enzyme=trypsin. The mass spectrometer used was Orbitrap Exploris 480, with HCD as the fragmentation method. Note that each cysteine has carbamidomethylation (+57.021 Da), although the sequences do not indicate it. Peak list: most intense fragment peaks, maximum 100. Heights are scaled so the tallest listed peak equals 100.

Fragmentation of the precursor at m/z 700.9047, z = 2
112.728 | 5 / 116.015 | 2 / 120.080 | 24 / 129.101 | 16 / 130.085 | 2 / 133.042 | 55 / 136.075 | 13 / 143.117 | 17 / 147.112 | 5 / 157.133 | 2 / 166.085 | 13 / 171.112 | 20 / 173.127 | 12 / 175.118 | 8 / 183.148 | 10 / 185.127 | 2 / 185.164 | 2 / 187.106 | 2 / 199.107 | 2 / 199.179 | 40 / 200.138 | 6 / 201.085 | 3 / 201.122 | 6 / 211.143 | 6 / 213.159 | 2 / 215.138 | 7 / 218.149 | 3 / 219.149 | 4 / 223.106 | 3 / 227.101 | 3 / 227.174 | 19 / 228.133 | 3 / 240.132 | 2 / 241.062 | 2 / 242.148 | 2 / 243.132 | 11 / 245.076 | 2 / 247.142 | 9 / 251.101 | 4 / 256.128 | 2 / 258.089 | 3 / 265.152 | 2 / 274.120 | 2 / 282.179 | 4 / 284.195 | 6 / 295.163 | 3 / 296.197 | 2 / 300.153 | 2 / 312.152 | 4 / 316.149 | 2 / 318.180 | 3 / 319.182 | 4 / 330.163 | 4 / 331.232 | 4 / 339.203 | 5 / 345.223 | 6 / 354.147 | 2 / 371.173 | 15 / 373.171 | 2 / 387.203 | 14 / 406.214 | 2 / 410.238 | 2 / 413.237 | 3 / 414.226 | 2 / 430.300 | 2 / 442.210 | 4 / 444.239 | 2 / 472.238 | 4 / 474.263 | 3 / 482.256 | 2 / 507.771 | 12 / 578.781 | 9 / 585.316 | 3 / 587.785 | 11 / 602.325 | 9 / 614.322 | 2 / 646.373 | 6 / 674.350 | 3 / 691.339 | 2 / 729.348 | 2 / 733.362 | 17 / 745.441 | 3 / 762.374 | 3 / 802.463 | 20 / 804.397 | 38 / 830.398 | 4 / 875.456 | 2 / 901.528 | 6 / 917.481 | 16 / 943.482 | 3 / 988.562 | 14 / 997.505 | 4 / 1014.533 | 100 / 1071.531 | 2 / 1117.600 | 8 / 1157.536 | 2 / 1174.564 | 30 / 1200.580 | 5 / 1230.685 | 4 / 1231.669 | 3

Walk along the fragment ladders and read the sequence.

The precursor ion (m/z 700.9047, charge 2+) has a neutral mass of 1399.795 Da.

y series | from C-terminus | start H2O + H+ (19.018):
y1 147.112: +128.094 = K
y2 218.149: +71.037 = A
y3 331.232: +113.083 = L/I
y4 430.300: +99.068 = V
y6 646.373: +216.073 = possibly D + T, or E + S
y7 745.441: +99.068 = V
y8 802.463: +57.022 = G
y9 901.528: +99.065 = V
y10 988.562: +87.034 = S
y11 1117.600: +129.038 = E
y12 1230.685: +113.085 = L/I
Mass difference, last y ion to MH+: 170.12 = possibly A + V, or G + L/I

b series read N-terminus first; origin at a proton (1.007):
b2 171.112: +170.105 = possibly A + V, or G + L/I
b3 284.195: +113.083 = L/I
b4 413.237: +129.042 = E

Putting the steps together: [170.105]LESVGV[216.073]VLAK. This is not a full sequence. L is written for L/I.

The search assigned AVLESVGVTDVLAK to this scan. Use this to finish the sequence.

170.105 Da is AV, whose residues add up to 170.106.
216.073 Da is TD, whose residues add up to 216.075.
Calculated mass 1399.792 Da; observed 1399.795 Da.

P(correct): 99%
Assigned peaks: y1-H2O at 129.101 | y1-NH3 at 130.085 | a2 at 143.117 | y1 at 147.112 | b2 at 171.112 | y2-H2O at 200.138 | y2-NH3 at 201.122 | y2 at 218.149 | b3 at 284.195 | y3 at 331.232 | b4 at 413.237 | y4 at 430.300 | b5-H2O at 482.256 | y6 at 646.373 | y7 at 745.441 | y8 at 802.463 | y9 at 901.528 | y10 at 988.562 | y11 at 1117.600 | y12 at 1230.685